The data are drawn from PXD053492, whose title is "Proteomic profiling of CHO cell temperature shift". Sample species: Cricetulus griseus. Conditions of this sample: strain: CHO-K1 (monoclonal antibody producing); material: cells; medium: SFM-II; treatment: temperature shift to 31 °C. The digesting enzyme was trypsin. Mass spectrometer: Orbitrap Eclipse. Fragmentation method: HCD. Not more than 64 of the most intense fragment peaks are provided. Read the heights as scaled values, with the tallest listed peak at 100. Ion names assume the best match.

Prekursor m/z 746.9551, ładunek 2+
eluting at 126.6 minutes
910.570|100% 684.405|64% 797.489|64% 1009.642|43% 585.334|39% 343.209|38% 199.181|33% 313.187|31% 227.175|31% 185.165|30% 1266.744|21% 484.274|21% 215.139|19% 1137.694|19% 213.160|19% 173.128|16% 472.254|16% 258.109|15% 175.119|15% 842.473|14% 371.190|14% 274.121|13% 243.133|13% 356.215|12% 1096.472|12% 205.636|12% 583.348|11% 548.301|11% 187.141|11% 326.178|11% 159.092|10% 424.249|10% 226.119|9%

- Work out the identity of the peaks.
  [(175.119, "y1"), (343.209, "y3"), (472.254, "y4"), (585.334, "y5"), (684.405, "y6"), (797.489, "y7"), (910.570, "y8"), (1009.642, "y9"), (1137.694, "y10"), (1266.744, "y11"), (227.175, "b2"), (356.215, "b3"), (484.274, "b4"), (583.348, "b5"), (326.178, "y3-17"), (199.181, "a2"), (185.165, "internal VL-28"), (213.160, "internal VL"), (215.139, "internal LE-28"), (243.133, "internal LE"), (258.109, "internal EQ"), (371.190, "internal LEQ")]

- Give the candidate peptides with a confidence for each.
  * LLEQVLLVLEPAR | high, 99%

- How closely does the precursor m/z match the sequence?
  Against the calculated m/z of 746.9585, the error is -4.6 ppm.

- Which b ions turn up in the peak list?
  b2, b3, b4 and b5.

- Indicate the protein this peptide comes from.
  NOP9 nucleolar protein (Nop9, A0A8C2MLV3), residues 337 to 349 (other genes whose proteins hold it: 1).